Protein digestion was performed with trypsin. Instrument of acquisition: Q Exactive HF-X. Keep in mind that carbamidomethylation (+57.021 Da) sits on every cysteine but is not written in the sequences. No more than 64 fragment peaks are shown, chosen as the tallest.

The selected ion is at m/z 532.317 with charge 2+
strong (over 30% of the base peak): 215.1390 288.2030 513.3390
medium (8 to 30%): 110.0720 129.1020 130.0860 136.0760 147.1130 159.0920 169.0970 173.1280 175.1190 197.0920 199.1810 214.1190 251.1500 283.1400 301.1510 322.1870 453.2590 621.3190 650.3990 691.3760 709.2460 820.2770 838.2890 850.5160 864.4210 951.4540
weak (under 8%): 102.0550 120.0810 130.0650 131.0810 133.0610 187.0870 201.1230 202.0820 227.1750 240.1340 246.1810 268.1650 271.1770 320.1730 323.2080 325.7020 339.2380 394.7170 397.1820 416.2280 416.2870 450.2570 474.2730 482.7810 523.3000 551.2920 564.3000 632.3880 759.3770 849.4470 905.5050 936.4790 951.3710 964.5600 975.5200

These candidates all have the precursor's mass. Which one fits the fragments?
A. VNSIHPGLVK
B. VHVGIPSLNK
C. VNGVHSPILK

A - VNSIHPGLVK. Matching the b and y ions to the spectrum gives 12 for A, 3 for B and 5 for C.

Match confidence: 99%
Peak annotations: 513.3390 -> y5, 129.1020 -> y1-H2O, 110.0720 -> imm. H, 147.1130 -> y1, 850.5160 -> y8, 650.3990 -> y6, 130.0860 -> y1-NH3, 214.1190 -> b2, 283.1400 -> b3-H2O, 301.1510 -> b3, 197.0920 -> b2-NH3, 482.7810 -> y9^2, 964.5600 -> y9, 325.7020 -> y6^2, 268.1650 -> int. PGL, 523.3000 -> a5, 551.2920 -> b5, 246.1810 -> y2, 450.2570 -> b9-H2O^2, 416.2870 -> y4, 474.2730 -> y9-NH3^2